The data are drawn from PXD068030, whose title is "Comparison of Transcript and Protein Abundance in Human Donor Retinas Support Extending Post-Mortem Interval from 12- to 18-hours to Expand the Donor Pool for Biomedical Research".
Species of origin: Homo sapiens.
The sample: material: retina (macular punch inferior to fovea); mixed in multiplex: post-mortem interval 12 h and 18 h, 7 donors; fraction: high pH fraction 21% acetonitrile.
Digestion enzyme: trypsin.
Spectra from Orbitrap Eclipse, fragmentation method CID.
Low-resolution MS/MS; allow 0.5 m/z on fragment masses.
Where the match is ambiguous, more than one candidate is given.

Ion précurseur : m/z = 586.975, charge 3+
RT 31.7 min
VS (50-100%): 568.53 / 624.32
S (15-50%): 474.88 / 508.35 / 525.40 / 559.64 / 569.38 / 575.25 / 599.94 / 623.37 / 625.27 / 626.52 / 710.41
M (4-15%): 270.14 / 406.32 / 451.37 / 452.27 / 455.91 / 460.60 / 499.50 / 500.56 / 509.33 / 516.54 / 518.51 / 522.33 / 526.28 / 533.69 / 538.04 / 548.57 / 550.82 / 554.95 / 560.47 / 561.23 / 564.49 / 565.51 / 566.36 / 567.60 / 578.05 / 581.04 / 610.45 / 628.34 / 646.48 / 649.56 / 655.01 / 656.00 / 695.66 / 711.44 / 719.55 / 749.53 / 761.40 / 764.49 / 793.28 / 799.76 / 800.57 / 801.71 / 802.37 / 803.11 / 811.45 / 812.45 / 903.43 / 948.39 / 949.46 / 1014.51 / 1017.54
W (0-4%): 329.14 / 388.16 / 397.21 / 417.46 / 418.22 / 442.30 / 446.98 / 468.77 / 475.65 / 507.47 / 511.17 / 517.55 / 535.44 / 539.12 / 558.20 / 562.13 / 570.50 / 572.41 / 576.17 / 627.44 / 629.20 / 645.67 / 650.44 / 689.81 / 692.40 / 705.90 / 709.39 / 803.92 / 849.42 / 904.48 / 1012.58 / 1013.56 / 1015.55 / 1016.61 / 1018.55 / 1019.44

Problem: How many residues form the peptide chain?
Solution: Its length is 13 residues.

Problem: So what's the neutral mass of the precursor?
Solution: (m/z − 1.00728) × 3 = 1757.903 Da.

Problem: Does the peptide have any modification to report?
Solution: Yes, specifically a TMTpro tag on K13.

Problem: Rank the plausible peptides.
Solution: MHNQIPQVTSDGK[TMTpro] [99%]

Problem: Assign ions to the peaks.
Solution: 451.37 = y1+ | 508.35 = y2+ | 623.37 = y3+ | 710.41 = y4+ | 811.45 = y5+ | 406.32 = y5++ | 568.53 = y8++ | 511.17 = b4+ | 624.32 = b5+ | 849.42 = b7+ | 948.39 = b8+ | 474.88 = b8++ | 525.40 = b9++ | 626.52 = b11++ | 655.01 = b12++ | 692.40 = y4-H2O+ | 452.27 = y1+ isotope | 509.33 = y2+ isotope | 625.27 = b5+ isotope | 711.44 = y4+ isotope | 812.45 = y5+ isotope

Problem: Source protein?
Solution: ATP-dependent RNA helicase DDX1 (DDX1, Q92499), residues 387 to 399.

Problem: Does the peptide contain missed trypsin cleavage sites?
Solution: Zero missed sites.